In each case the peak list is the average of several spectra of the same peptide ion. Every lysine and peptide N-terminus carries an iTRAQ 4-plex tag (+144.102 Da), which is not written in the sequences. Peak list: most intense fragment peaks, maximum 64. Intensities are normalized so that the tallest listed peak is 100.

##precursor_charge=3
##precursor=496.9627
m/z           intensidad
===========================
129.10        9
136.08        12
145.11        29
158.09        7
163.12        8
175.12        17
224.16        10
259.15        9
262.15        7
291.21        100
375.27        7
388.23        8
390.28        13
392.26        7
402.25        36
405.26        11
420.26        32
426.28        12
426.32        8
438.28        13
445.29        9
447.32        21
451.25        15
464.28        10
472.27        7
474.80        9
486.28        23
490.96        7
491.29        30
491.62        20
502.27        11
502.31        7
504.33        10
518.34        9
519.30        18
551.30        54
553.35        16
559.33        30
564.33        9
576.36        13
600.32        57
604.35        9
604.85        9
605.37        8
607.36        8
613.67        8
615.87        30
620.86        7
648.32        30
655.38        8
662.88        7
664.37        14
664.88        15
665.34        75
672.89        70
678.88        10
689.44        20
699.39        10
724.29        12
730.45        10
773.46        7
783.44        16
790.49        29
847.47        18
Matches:
#1 NLNNVTLEKR (confidence 99%)
PTMs: only the fixed ones
Formula: C58[13C]6H113N19[15N]2O19
Share of listed intensity explained: 34%
Backbone bonds with an ion: 9 of 9
Residues the ladder does not order: none
Annotated peaks:
y1 +R	175.12
y2 +K	447.32
y2²⁺	224.16
y3 +E	576.36
y4 +L	689.44
y5 +T	790.49
y6²⁺ +V	445.29
y7²⁺ +N	502.31
y8²⁺ +N	559.33
y9²⁺ +L	615.87
b1 +N	259.15
b3 +LN	486.28
b4 +N	600.32
b5 +V	699.39
y1-NH3	158.09
y5-NH3	773.46
y9-NH3²⁺	607.36
p-H2O³⁺	490.96
p-NH3³⁺	491.29
cleaved tag	145.11
p-NH3³⁺ iso1	491.62

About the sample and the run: Species sampled: Plasmodium falciparum. The spectra were recorded with HCD fragmentation.